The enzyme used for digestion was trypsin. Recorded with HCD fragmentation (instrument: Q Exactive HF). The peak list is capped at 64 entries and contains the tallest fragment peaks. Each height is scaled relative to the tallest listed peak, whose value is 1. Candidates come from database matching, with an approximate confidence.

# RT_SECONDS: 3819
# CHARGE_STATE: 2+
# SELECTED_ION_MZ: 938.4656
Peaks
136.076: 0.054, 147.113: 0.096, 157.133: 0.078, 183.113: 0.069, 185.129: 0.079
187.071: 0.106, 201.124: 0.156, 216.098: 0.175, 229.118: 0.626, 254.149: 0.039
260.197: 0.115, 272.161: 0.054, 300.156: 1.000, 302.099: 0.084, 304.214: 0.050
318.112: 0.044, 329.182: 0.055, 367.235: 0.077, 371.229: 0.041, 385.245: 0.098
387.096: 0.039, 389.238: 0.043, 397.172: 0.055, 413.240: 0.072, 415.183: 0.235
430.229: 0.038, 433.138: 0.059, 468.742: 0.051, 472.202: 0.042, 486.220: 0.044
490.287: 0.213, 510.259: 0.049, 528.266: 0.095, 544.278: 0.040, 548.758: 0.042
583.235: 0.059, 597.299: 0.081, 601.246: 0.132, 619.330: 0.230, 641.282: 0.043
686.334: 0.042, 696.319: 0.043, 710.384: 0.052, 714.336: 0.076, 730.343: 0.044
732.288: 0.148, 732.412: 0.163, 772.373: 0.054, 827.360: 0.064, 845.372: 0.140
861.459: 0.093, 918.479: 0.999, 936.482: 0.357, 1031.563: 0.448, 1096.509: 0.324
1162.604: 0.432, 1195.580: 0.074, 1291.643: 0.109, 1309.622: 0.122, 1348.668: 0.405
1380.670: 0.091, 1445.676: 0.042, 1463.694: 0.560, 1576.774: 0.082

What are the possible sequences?
IDALDGEMIGEIETELK (almost certain)

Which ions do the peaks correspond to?
| m/z | ion |
|---|---|
| 147.113 | y1 |
| 260.197 | y2 |
| 389.238 | y3 |
| 490.287 | y4 |
| 619.330 | y5 |
| 732.412 | y6 |
| 861.459 | y7 |
| 918.479 | y8 |
| 1031.563 | y9 |
| 1162.604 | y10 |
| 1291.643 | y11 |
| 1348.668 | y12 |
| 1463.694 | y13 |
| 1576.774 | y14 |
| 229.118 | b2 |
| 300.156 | b3 |
| 413.240 | b4 |
| 528.266 | b5 |
| 714.336 | b7 |
| 845.372 | b8 |
| 371.229 | y3-H2O |
| 1445.676 | y13-H2O |
| 510.259 | b5-H2O |
| 696.319 | b7-H2O |
| 827.360 | b8-H2O |
| 201.124 | a2 |
| 272.161 | a3 |
| 385.245 | a4 |
| 686.334 | a7 |
| 157.133 | internal-AL-CO |
| 185.129 | internal-AL |
| 187.071 | internal-DA |
| 302.099 | internal-DGE |
| 318.112 | internal-GEM |
| 415.183 | internal-DALD |
| 433.138 | internal-DGEM |

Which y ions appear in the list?
y1, y2, y3, y4, y5, y6, y7, y8, y9, y10, y11, y12, y13 and y14.

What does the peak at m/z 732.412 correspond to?
The annotation at m/z 732.412 is y6, which stands for the last 6 residues (IETELK), charge 1+.

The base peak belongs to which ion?
m/z 300.156 corresponds to b3, i.e. the first 3 residues (IDA), charge 1+.